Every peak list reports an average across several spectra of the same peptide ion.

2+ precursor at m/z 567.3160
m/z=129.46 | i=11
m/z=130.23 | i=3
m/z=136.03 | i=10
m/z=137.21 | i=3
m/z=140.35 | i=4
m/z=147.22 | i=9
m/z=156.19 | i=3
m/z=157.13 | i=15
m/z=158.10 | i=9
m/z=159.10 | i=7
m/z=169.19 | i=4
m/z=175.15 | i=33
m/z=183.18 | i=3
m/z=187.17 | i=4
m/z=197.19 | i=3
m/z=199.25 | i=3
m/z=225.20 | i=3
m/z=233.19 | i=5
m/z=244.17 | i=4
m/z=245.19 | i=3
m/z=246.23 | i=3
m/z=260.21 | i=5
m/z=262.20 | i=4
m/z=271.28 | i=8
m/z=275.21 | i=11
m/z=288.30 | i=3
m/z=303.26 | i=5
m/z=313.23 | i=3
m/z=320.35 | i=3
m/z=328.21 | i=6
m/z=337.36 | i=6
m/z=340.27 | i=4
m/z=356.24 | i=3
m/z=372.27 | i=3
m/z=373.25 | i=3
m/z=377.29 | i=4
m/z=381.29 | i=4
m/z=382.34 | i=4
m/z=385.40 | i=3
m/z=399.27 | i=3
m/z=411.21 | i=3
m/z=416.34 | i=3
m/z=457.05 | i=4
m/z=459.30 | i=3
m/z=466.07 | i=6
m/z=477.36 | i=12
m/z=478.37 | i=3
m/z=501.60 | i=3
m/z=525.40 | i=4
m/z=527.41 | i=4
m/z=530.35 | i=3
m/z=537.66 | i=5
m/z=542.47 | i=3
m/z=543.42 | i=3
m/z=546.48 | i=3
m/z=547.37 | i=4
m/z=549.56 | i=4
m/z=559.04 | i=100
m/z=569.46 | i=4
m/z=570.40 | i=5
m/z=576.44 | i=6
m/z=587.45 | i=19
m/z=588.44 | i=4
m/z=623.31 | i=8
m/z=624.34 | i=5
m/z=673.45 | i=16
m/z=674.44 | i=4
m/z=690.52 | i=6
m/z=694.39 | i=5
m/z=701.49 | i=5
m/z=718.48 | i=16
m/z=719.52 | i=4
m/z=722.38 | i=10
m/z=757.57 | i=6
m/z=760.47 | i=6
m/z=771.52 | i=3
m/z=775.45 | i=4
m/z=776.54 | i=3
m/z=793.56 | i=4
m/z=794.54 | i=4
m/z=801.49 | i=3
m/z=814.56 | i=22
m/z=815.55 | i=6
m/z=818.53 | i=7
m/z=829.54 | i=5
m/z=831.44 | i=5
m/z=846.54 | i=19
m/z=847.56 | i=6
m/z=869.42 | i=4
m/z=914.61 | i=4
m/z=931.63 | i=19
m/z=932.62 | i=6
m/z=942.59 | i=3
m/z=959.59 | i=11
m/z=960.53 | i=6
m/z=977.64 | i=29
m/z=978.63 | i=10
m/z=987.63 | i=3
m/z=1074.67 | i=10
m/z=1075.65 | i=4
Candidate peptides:
- RYGPLMQLR (prob. 99%)
Modifications: none
Molecular formula: C50H84N16O12S
Calculated monoisotopic mass: 1132.6175 Da
Bonds covered: 7 of 8
Peak labels: 136.03 -> imm Y, 157.13 -> y1-H2O, 175.15 -> y1, 271.28 -> y2-NH3, 288.30 -> y2, 303.26 -> b2-NH3, 320.35 -> b2, 377.29 -> b3, 416.34 -> y3, 530.35 -> y4-NH3, 547.37 -> y4, 569.46 -> b5-H2O, 570.40 -> b5-NH3, 587.45 -> b5, 588.44 -> b5 iso1, 701.49 -> b6-NH3, 718.48 -> b6, 719.52 -> b6 iso1, 757.57 -> y6, 814.56 -> y7, 815.55 -> y7 iso1, 829.54 -> b7-NH3, 846.54 -> b7, 847.56 -> b7 iso1, 931.63 -> a8, 942.59 -> b8-NH3, 959.59 -> b8, 977.64 -> y8, 978.63 -> y8 iso1

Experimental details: The origin of the sample is Zea mays. Note that fragmentation was by HCD. Fragment m/z values are accurate only to about 0.5.